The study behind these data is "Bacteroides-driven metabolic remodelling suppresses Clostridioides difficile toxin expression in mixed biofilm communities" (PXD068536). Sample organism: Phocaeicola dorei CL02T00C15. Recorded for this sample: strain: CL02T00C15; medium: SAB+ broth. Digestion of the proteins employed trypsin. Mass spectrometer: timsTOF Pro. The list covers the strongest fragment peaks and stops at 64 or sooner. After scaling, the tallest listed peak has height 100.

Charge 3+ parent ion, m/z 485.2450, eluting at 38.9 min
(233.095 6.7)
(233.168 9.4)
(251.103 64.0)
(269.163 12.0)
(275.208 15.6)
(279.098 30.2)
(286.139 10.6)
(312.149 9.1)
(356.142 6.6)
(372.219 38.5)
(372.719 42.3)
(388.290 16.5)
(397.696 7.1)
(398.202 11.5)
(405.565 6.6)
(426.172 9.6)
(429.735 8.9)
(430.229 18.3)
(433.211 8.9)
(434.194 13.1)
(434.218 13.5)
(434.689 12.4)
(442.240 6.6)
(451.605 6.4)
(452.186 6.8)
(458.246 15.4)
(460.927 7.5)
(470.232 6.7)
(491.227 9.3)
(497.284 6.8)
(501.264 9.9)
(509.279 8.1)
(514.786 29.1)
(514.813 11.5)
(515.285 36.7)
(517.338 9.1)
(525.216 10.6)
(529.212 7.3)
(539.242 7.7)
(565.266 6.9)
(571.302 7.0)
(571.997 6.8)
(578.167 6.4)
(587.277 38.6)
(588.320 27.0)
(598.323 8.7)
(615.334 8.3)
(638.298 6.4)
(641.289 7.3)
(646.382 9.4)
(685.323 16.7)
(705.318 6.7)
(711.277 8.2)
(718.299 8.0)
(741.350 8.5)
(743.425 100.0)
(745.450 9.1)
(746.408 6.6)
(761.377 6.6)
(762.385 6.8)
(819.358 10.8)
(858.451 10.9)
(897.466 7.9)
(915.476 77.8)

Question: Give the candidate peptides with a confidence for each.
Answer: {"DYFLGDPEEIKK": 0.99}

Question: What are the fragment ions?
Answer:
275.21	y(2) +KK
388.29	y(3) +I
517.34	y(4) +E
646.38	y(5) +E
743.43	y(6) +P
372.22	y(6)++
858.45	y(7) +D
429.74	y(7)++
915.48	y(8) +G
458.25	y(8)++
514.79	y(9)++ +L
588.32	y(10)++ +F
279.10	b(2) +DY
426.17	b(3) +F
539.24	b(4) +L
897.47	y(8)-H2O
251.10	a(2)
286.14	internal-LGD
433.21	internal-FLGD
515.29	y(9)++ 13C

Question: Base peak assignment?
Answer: m/z 743.425 is identified as y(6), representing the last 6 residues (PEEIKK), charge 1+.